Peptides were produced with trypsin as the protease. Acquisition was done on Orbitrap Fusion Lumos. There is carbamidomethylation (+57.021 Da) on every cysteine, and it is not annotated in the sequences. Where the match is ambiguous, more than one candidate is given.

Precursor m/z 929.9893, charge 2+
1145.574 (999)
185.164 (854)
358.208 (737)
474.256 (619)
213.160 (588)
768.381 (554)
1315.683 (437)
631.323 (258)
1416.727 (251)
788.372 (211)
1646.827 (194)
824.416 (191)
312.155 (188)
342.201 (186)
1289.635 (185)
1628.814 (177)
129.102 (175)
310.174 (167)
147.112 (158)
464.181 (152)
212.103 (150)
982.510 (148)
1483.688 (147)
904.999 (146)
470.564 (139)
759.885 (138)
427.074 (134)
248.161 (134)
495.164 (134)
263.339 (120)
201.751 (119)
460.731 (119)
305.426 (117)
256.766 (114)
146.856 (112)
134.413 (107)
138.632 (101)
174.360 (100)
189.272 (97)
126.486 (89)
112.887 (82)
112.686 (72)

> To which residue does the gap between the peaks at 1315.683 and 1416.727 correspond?
The spacing of 101.044 matches threonine (T), whose residue mass is 101.048.

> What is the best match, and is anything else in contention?
  IVETTGIYTLHCLPNK, secure, 99%

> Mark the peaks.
{"y9+": 1145.574, "a2+": 185.164, "y3+": 358.208, "b2+": 213.160, "y6+": 768.381, "y11+": 1315.683, "y5+": 631.323, "y12+": 1416.727, "y14+": 1646.827, "b3+": 342.201, "y14-H2O+": 1628.814, "y1-H2O+": 129.102, "y1+": 147.112, "internal PN": 212.103, "y8+": 982.510}

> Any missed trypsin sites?
Zero.